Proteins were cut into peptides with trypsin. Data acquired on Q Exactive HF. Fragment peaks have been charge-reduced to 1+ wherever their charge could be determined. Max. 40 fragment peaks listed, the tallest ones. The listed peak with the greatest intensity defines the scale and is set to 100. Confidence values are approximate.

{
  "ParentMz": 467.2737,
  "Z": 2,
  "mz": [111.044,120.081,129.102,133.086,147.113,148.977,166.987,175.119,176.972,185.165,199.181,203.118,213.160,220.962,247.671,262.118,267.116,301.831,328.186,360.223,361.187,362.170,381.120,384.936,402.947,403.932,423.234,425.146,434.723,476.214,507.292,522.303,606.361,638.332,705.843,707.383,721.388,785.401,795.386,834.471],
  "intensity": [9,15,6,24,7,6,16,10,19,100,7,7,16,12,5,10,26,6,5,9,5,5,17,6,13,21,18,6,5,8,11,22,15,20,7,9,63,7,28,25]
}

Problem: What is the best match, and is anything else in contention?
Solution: VLDVFNVK
Certainty: very high, 99%

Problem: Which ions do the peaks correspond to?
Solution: 147.11 y1+; 360.22 y3+; 507.29 y4+; 606.36 y5+; 721.39 y6+; 834.47 y7+; 213.16 b2+; 328.19 b3+; 129.10 y1-H2O+; 185.17 a2+; 262.12 internal FN; 361.19 internal VFN; 362.17 internal DVF; 476.21 internal DVFN; 120.08 Imm-F